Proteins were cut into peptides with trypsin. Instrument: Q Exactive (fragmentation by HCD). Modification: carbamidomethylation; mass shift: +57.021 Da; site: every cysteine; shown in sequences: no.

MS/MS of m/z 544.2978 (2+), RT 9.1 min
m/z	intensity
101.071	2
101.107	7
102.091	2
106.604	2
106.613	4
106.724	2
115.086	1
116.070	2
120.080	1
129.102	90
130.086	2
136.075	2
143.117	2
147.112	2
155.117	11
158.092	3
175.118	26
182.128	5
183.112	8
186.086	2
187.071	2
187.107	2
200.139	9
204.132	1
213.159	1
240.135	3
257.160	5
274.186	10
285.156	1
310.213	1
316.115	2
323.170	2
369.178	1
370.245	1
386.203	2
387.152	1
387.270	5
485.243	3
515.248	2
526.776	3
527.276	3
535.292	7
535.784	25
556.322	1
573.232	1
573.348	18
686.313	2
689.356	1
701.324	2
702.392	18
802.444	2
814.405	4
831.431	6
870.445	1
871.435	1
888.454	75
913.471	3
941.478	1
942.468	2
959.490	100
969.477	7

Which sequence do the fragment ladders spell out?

From precursor m/z 544.2978 and charge 2+, the neutral mass comes to 1086.581 Da.

From a start of water plus a proton (19.018), the y ions read from the C-terminal end:
y1 175.118: +156.100 = R
y2 274.186: +99.068 = V
y3 387.270: +113.084 = L/I
y4 573.348: +186.078 = W
y5 702.392: +129.044 = E
y6 831.431: +129.039 = E
y7 888.454: +57.023 = G
y8 959.490: +71.036 = A
The whole peptide (MH+) lies 128.10 above the last y ion, matching K

b series | from N-terminus | start H+ (1.007):
b2 200.139: +199.132 = a mass that would fit A + K
b3 257.160: +57.021 = G
b4 386.203: +129.043 = E
b5 515.248: +129.045 = E
b6 701.324: +186.076 = W
b7 814.405: +113.081 = L/I
b8 913.471: +99.066 = V
Whole peptide (MH+, less water) minus the last b ion: 156.11 = R

The sequence assigned to this spectrum is KAGEEWLVR, and its computed mass is 1086.582 Da. The steps do not tell L from I, so the letters chosen there are not shown by the ladders.

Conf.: 99%
Fragment annotation:
101.107	a1
158.092	y1-NH3
175.118	y1
182.128	b2-H2O
183.112	b2-NH3
187.071	int(GE)
200.139	b2
213.159	int(LV)
240.135	b3-NH3
257.160	b3
274.186	y2
316.115	int(GEE)
369.178	b4-NH3
370.245	y3-NH3
386.203	b4
387.152	int(AGEE)
387.270	y3
515.248	b5
535.292	p-H2O^2
535.784	p-NH3^2
556.322	y4-NH3
573.348	y4
701.324	b6
702.392	y5
814.405	b7
831.431	y6
870.445	y7-H2O
871.435	y7-NH3
888.454	y7
913.471	b8
941.478	y8-H2O
942.468	y8-NH3
959.490	y8